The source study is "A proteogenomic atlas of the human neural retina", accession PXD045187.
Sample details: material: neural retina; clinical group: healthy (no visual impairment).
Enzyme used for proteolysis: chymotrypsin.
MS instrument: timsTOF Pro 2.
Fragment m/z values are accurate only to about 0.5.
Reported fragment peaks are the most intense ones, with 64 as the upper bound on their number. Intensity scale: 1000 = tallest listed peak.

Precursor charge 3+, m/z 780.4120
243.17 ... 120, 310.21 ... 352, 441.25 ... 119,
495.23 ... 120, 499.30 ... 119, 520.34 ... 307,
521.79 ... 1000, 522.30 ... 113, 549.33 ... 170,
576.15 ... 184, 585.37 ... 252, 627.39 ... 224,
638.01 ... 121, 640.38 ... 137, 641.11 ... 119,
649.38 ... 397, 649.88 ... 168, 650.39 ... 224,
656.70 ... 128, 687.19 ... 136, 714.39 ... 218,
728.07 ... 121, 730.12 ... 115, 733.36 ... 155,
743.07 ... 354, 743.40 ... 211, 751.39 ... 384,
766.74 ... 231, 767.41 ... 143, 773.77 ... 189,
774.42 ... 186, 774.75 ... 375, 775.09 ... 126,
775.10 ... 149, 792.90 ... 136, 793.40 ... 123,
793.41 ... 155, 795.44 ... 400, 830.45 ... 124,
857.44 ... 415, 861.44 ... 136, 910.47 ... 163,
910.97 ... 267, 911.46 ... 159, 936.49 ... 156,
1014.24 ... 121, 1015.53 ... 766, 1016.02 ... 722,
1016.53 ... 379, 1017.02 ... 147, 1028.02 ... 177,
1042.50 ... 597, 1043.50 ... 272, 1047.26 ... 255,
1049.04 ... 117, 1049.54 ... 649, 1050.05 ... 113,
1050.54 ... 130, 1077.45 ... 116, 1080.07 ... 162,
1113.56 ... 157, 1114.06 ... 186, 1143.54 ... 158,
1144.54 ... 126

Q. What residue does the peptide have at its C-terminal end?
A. It is tyrosine (Y).

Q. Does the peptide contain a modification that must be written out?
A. Yes, list carbamidomethylation on C17.

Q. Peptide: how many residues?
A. The peptide has 21 residues.

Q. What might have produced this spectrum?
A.
1. LEGTLLKPNMVTPGHAC(cam)PIKY, high

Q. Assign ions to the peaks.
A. 310.21 is y2 | 520.34 is y4 | 751.39 is y6 | 1042.50 is y9 | 521.79 is y9++ | 1143.54 is y10 | 792.90 is y14++ | 1049.54 is y19++ | 1114.06 is y20++ | 743.07 is y20+++ | 243.17 is b2 | 627.39 is b6 | 549.33 is b10++ | 649.38 is b12++ | 830.45 is b16++ | 910.47 is b17++ | 1015.53 is b19++ | 1080.07 is b20++ | 733.36 is y6-H2O | 774.75 is precursor-H2O+++ | 1043.50 is y9 M+1 | 1144.54 is y10 M+1

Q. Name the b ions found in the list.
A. b2, b6, b10, b12, b16, b17, b19 and b20.

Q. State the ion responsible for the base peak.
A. The ion at m/z 521.79 is y9++, corresponding to the last 9 residues (PGHACPIKY), charge 2+.

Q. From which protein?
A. Fructose-bisphosphate aldolase C (ALDOC, P09972), residues 224 to 244.